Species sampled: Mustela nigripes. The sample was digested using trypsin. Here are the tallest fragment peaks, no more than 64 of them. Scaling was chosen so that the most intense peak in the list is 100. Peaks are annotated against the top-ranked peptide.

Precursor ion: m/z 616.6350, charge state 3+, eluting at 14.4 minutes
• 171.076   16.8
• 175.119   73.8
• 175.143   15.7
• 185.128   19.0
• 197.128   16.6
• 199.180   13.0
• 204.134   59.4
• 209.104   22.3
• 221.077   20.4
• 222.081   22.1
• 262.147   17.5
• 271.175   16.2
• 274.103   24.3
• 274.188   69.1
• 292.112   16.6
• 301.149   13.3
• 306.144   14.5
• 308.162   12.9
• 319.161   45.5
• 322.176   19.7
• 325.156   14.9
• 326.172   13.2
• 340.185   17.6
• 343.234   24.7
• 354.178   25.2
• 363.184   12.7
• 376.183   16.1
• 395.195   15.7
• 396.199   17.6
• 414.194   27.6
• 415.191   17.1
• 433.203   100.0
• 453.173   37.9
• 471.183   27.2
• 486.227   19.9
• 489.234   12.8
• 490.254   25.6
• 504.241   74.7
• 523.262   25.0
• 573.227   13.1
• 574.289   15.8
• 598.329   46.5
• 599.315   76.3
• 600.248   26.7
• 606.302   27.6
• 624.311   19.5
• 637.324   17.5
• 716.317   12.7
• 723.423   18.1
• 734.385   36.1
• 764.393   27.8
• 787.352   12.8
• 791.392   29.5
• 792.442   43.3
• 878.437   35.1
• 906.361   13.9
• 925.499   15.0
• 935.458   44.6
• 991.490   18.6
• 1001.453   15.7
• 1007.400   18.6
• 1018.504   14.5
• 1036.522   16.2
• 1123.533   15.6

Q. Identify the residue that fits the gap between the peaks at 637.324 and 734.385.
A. Taking the difference yields 97.061, in agreement with proline (P), residue mass 97.053.

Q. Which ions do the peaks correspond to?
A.
y1 175.119
y2 274.188
y4 490.254
y5 637.324
y6 734.385
y7 791.392
y7^2 396.199
y8 878.437
y9 935.458
y10 1036.522
y11 1123.533
b2 209.104
b5 523.262
b6 624.311
b7^2 363.184
y10-H2O 1018.504
b6-H2O 606.302
b7-H2O^2 354.178

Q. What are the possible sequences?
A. HASVQTTSTGSGPFTDVR [confident, 99%]